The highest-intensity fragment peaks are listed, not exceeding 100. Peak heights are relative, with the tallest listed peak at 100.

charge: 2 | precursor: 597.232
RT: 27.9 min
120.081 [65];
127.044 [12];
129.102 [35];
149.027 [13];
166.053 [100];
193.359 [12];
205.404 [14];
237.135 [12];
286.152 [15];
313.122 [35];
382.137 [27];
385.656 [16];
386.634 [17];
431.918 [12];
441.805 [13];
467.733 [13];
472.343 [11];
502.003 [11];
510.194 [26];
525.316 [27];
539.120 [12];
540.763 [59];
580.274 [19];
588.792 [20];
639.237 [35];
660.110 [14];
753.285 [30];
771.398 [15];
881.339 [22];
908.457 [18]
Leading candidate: DEHQENQFM(+15.99)
Estimated confidence: very strong, 99%
Share of listed intensity explained: 47% | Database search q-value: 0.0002 | Protein match: Protein purity of essence (LOC113494523, A0A7E5VK81) | Location: 2822-2830 | Protein's organism: Trichoplusia ni | Precursor neutral mass: 1192.449 Da
Matched peaks: imm. F 120.081 | y1 166.053 | y2 313.122 | b3 382.137 | b4 510.194 | b5 639.237 | b6 753.285 | b7 881.339

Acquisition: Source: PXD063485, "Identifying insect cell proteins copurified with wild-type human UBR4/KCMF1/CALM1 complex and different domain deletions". Sampled organism(s): Trichoplusia ni. Sample details: strain: High Five cells; material: purified recombinant human UBR4/KCMF1/CALM1 complex with copurified insect proteins; extract: HisTrap affinity and size-exclusion purification. Cleavage enzyme: Asp-N. The spectra come from Orbitrap Exploris 480, and fragmentation was by HCD.